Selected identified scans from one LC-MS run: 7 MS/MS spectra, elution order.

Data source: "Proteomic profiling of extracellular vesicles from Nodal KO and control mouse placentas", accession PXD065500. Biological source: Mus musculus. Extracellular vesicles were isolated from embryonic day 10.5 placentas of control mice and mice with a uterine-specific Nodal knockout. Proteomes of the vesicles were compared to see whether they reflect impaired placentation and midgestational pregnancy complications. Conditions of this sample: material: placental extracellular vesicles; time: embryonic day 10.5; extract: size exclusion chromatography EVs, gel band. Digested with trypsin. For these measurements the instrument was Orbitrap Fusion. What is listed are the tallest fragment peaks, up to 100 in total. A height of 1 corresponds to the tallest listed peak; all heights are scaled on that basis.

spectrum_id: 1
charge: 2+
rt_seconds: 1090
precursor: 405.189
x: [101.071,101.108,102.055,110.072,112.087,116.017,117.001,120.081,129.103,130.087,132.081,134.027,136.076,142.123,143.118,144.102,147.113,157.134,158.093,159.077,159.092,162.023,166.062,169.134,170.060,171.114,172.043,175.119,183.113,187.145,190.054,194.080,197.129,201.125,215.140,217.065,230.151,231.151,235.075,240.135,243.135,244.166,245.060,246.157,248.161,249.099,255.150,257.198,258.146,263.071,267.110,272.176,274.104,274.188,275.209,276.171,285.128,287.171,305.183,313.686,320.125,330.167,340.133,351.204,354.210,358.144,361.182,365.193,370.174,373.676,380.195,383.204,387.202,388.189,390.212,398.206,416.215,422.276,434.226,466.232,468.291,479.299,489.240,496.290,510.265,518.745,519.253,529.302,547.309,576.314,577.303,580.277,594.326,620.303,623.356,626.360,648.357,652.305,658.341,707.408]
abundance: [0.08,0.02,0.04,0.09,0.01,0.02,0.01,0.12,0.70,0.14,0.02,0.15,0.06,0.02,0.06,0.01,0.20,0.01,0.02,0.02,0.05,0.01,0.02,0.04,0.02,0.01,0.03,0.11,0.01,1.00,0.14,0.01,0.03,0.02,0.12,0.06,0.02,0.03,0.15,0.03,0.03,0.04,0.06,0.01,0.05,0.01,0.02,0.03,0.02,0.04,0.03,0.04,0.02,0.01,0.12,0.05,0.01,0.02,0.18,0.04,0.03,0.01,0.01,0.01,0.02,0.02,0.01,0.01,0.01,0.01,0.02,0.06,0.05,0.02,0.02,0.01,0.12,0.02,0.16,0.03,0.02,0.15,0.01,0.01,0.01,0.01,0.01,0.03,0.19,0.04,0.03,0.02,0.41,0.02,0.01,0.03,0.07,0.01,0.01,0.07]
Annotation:
y1 +K	147.113
y2 +T	248.161
y3 +G	305.183
y4 +E	434.226
y5 +L	547.309
y6 +T	648.357
b2 +C[+58.0055]T	263.071
y1-H2O	129.103
y1-NH3	130.087
y2-H2O	230.151
y3-H2O	287.171
y4-H2O	416.215
y5-H2O	529.302
b2-H2O	245.060
b3-H2O	358.144
a1	134.027
a2	235.075
immonium K	101.108
immonium E	102.055
Leading candidate: C[+58.0055]TLEGTK
Conf.: fairly high, 90%
Protein: SPARC (Sparc, P07214)
Probably co-isolated: TLDGFKK (2+), giving b2 215.140, y2 275.209, b3 330.167, y3 422.276, y4 479.299, y5 594.326, y6 707.408

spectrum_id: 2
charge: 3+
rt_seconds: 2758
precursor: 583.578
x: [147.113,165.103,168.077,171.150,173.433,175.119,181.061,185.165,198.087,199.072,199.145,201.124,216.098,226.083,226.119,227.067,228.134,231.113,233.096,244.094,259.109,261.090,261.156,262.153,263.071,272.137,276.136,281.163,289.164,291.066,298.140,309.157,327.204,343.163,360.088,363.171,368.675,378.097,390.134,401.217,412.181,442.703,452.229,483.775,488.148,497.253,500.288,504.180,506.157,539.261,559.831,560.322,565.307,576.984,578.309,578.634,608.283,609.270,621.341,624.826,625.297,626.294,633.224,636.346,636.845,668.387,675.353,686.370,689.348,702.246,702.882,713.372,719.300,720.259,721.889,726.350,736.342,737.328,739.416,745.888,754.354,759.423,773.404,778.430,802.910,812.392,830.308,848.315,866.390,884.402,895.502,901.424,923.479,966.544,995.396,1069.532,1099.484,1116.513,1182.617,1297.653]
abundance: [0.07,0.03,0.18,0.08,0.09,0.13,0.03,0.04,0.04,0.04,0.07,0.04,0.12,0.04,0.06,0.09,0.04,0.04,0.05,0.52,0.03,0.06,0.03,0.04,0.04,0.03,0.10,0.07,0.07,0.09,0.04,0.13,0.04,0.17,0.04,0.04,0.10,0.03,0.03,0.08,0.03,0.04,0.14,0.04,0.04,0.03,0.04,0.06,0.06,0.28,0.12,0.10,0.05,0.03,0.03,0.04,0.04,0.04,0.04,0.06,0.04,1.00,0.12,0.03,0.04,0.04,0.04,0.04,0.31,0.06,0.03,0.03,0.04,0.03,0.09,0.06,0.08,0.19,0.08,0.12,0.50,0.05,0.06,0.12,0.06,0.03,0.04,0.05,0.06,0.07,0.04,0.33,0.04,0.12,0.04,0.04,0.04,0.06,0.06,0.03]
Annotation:
y1 +R	175.119
y2 +N	289.164
y3 +Y	452.229
y4 +S	539.261
y5 +S	626.294
y6 +Q	754.354
y7 +F	901.424
y9 +SQ	1116.513
b2 +DQ	244.094
b3 +V	343.163
b4 +C[+58.0055]	504.180
b5 +E	633.224
b6 +S	720.259
b7 +Q	848.315
y2-NH3	272.137
y5-H2O	608.283
y5-NH3	609.270
y6-H2O	736.342
y6-NH3	737.328
y6-H2O^2	368.675
y7-NH3	884.402
y7-NH3^2	442.703
y9-NH3	1099.484
b2-H2O	226.083
b2-NH3	227.067
b6-H2O	702.246
b7-H2O	830.308
a2	216.098
int QV	228.134
int VC[+58.0055]-CO	233.096
int VC[+58.0055]	261.090
int C[+58.0055]E-CO	263.071
int QF	276.136
int C[+58.0055]E	291.066
int C[+58.0055]ES-H2O	360.088
int SQF	363.171
int C[+58.0055]ES	378.097
int VC[+58.0055]E	390.134
int C[+58.0055]ESQ	506.157
Leading candidate: DQVC[+58.0055]ESQFQSSYNR
Conf.: fairly high, 90%
Protein: Granzyme C (Gzmc, P08882)

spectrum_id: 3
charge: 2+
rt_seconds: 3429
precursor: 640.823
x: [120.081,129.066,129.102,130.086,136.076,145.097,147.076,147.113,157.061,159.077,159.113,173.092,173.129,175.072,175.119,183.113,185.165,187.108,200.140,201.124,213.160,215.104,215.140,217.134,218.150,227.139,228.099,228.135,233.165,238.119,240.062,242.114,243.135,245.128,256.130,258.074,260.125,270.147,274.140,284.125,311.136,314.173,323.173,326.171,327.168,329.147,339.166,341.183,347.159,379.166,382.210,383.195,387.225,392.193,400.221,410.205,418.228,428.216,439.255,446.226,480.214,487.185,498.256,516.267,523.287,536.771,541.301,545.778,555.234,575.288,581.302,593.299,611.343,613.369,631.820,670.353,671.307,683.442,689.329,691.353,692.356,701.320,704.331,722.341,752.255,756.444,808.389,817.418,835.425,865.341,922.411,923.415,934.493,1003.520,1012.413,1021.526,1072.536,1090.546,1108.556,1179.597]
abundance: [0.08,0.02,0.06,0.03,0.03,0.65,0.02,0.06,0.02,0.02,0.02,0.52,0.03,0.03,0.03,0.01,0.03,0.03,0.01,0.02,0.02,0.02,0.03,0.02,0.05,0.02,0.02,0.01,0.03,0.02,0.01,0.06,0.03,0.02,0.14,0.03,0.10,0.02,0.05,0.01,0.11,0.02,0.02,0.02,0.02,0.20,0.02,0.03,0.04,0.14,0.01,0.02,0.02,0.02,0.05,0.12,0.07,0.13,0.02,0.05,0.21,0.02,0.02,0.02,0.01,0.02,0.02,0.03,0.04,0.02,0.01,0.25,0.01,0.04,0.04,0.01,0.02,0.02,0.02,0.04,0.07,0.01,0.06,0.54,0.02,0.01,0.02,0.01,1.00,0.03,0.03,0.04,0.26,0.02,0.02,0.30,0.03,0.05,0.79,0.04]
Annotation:
y1 +K	147.113
y2 +A	218.150
y3 +C[+58.0055]	379.166
y4 +T	480.214
y5 +L	593.299
y6 +E	722.341
y7 +I	835.425
y8 +V	934.493
y9 +S	1021.526
y10 +S	1108.556
y11 +A	1179.597
b2 +TA	173.092
b3 +S	260.125
b4 +S	347.159
b5 +V	446.226
y1-H2O	129.102
y1-NH3	130.086
y2-H2O	200.140
y2-NH3	201.124
y5-H2O	575.288
y6-H2O	704.331
y7-H2O	817.418
y9-H2O	1003.520
y10-H2O	1090.546
y10-H2O^2	545.778
y11-H2O^2	581.302
b3-H2O	242.114
b4-H2O	329.147
b5-H2O	428.216
b6-H2O	541.301
a2	145.097
a5	418.228
precursor-H2O^2	631.820
int SS-CO	147.076
int SS-H2O	157.061
int AS	159.077
int SV-CO	159.113
int SS	175.072
int VI-CO	185.165
int SV	187.108
int VI	213.160
int LT	215.140
int IE	243.135
int SSV-H2O	256.130
int SSV	274.140
int SSVI	387.225
Leading candidate: TASSVIELTC[+58.0055]AK
Conf.: fairly high, 90%
Protein: Cation-independent mannose-6-phosphate receptor (Igf2r, Q07113)

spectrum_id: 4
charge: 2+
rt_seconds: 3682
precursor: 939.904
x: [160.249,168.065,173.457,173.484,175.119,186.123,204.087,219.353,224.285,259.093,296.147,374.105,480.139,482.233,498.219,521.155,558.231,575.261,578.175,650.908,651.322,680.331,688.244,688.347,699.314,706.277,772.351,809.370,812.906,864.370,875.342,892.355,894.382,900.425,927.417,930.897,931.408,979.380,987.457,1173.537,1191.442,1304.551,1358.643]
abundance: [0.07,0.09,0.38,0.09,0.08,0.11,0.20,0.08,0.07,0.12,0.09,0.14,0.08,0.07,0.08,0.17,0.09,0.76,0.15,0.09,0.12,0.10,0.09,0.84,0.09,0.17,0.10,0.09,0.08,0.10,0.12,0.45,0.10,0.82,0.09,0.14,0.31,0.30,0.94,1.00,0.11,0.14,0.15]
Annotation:
y1 +R	175.119
y5	575.261
y6 +I	688.347
y8 +PD	900.425
y9 +S	987.457
y10 +W	1173.537
y11^2 +K	651.322
y12 +G	1358.643
b4	521.155
b5 +G	578.175
b6 +K	706.277
b7 +W	892.355
b8 +S	979.380
b10 +PD	1191.442
b11 +I	1304.551
y5-NH3	558.231
b3-H2O	374.105
precursor-H2O^2	930.897
int GK	186.123
int EE	259.093
precursor-H2O^2 13C	931.408
Leading candidate: C[+58.0055]TEEGKWSPDIPAC[+58.0055]AR
Conf.: fairly high, 90%

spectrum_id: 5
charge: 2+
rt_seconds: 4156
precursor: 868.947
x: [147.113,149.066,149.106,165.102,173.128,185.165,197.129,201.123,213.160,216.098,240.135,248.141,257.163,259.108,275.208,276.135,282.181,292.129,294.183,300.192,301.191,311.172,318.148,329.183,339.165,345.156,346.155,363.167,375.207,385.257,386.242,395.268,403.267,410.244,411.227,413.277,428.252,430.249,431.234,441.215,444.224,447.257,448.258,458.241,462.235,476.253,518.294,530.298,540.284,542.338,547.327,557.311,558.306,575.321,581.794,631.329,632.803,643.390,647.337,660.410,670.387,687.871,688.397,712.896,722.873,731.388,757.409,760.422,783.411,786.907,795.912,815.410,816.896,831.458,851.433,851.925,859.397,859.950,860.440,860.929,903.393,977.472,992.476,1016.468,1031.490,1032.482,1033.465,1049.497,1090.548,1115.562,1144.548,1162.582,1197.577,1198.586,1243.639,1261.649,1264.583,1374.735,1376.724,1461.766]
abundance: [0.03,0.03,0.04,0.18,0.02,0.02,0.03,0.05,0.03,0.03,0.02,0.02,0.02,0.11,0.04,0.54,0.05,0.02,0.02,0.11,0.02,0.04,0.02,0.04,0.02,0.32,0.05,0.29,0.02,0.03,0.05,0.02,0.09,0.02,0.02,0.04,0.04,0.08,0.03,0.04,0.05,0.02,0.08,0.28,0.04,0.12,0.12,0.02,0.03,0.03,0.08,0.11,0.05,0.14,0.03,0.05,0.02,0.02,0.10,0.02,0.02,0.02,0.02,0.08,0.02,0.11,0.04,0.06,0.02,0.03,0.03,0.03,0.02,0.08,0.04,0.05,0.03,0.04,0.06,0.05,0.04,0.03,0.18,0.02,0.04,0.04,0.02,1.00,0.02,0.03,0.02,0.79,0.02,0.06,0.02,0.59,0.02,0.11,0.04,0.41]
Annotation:
y1 +K	147.113
y2 +K	275.208
y3 +Q	403.267
y4 +D	518.294
y5 +E	647.337
y6 +L	760.422
y7 +A	831.458
y8 +C[+58.0055]	992.476
y9 +G	1049.497
y10 +I	1162.582
y10^2	581.794
y11 +V	1261.649
y11^2	631.329
y12 +I	1374.735
y12^2	687.871
y13 +S	1461.766
y13^2	731.388
b2 +FQ	276.135
b3 +S	363.167
b4 +I	476.253
b5 +V	575.321
b9	977.472
y3-H2O	385.257
y3-NH3	386.242
y9-H2O	1031.490
y11-H2O	1243.639
y13-NH3^2	722.873
b2-NH3	259.108
b3-H2O	345.156
b4-H2O	458.241
b5-H2O	557.311
a2	248.141
a4	448.258
a5	547.327
precursor-H2O^2	859.950
precursor-NH3^2	860.440
int SI-CO	173.128
int IV-CO	185.165
int SI	201.123
int IV	213.160
int QS	216.098
int QK	257.163
int SIV-H2O	282.181
int SIV	300.192
int QSI-H2O	311.172
int QSI	329.183
int SIVI	413.277
int QSIV	428.252
int SIV 13C	301.191
b3-H2O 13C	346.155
b5-H2O 13C	558.306
precursor-NH3^2 13C	860.929
y9-H2O 13C	1032.482
Leading candidate: FQSIVIGC[+58.0055]ALEDQKK
Conf.: fairly high, 90%
Protein: BAG family molecular chaperone regulator 2 (Bag2, Q91YN9)

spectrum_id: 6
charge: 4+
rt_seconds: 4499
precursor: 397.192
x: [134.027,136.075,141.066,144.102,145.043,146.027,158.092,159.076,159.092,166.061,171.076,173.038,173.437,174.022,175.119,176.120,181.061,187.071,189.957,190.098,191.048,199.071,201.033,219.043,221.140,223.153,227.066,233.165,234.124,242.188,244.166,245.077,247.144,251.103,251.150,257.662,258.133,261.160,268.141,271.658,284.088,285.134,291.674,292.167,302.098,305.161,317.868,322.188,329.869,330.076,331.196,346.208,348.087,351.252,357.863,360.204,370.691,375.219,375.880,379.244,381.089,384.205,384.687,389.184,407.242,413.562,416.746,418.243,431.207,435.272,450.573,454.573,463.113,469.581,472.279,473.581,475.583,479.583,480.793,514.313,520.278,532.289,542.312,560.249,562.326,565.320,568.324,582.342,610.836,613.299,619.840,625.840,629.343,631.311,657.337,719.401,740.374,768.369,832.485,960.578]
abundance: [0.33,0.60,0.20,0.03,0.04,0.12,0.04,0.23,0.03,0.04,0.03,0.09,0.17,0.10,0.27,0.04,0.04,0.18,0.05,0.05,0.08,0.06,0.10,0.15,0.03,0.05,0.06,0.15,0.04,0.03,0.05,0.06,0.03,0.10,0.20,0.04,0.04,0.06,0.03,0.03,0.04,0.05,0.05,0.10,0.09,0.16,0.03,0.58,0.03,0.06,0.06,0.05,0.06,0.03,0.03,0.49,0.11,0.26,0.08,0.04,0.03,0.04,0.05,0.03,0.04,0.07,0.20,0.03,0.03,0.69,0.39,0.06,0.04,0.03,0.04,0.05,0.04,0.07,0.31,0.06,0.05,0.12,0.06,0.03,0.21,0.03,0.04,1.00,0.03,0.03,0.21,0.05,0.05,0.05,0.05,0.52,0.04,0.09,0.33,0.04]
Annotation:
y1 +R	175.119
y2 +F	322.188
y3 +I	435.272
y4 +F	582.342
y4^2	291.674
y5 +H	719.401
y5^2	360.204
y6 +L	832.485
y6^2	416.746
y7 +K	960.578
y7^2	480.793
y8^2 +Y	562.326
y8^3	375.219
y9^2 +D	619.840
y9^3	413.562
y11^3 +GE	475.583
b2 +C[+58.0055]G	219.043
b3 +E	348.087
b4 +D	463.113
y1-NH3	158.092
y2-NH3	305.161
y3-NH3	418.243
y4-NH3	565.320
y7-NH3^2	472.279
y9-H2O^2	610.836
b2-H2O	201.033
b3-H2O	330.076
a1	134.027
a2	191.048
int GE-CO	159.076
int GE	187.071
int LH-CO	223.153
int ED-H2O	227.066
int FI-CO	233.165
int KL	242.188
int ED	245.077
int LH	251.150
int FI	261.160
int GED-H2O	284.088
int HF	285.134
int YK	292.167
int GED	302.098
int KLH	379.244
int DYKL	520.278
int YKLH	542.312
immonium Y	136.075
y1 13C	176.120
Leading candidate: C[+58.0055]GEDYKLHFIFR
Conf.: fairly high, 90%
Protein: Calnexin (Canx, P35564)

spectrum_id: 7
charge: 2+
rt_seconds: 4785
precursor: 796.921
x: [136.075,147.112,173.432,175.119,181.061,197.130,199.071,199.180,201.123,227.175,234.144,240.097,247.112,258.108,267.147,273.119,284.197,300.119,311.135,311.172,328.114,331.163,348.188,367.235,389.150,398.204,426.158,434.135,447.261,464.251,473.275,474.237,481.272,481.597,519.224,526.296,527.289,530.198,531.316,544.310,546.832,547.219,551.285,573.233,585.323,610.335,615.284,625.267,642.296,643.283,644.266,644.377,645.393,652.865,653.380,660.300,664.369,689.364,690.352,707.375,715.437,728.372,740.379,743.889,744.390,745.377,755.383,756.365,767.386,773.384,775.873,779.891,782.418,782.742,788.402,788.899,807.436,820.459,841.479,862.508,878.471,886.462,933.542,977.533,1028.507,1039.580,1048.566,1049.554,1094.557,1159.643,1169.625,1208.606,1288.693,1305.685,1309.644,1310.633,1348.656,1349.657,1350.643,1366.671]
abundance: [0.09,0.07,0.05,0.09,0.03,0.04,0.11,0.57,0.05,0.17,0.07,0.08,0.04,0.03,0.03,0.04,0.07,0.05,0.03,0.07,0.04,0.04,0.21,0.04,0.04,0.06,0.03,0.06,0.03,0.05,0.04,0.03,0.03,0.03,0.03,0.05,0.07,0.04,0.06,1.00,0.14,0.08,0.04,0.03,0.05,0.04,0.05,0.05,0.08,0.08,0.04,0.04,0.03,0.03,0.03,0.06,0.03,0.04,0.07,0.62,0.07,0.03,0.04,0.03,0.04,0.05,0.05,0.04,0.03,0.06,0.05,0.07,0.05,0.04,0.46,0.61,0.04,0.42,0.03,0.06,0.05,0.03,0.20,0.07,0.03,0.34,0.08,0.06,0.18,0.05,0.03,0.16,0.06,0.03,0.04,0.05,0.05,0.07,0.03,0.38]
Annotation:
y1 +K	147.112
y2 +S	234.144
y3 +N	348.188
y4 +V	447.261
y5 +P	544.310
y6 +Y	707.375
y7 +I	820.459
y8 +I	933.542
y9 +C[+58.0055]	1094.557
y10 +N	1208.606
y11 +T	1309.644
y12 +G	1366.671
y13^2 +I	740.379
b2 +LI	227.175
b3 +G	284.197
b6 +TNC[+58.0055]	660.300
b7 +I	773.384
b8 +I	886.462
y3-NH3	331.163
y5-H2O	526.296
y5-NH3	527.289
y6-H2O	689.364
y6-NH3	690.352
y12-H2O	1348.656
y12-NH3	1349.657
b4-H2O	367.235
b5-H2O	481.272
b6-H2O	642.296
b6-NH3	643.283
b7-H2O	755.383
b7-NH3	756.365
a2	199.180
precursor-NH3^2	788.402
int PV	197.130
int GTN	273.119
int PVN	311.172
int NC[+58.0055]I	389.150
int PVNS	398.204
int GTNC[+58.0055]	434.135
int IYPV	473.275
int YPVN	474.237
immonium Y	136.075
precursor-NH3^2 13C	788.899
y11 13C	1310.633
y12-NH3 13C	1350.643
Leading candidate: LIGTNC[+58.0055]IIYPVNSK
Conf.: fairly high, 90%
Protein: (E3-independent) E2 ubiquitin-conjugating enzyme UBE2O (Ube2o, Q6ZPJ3)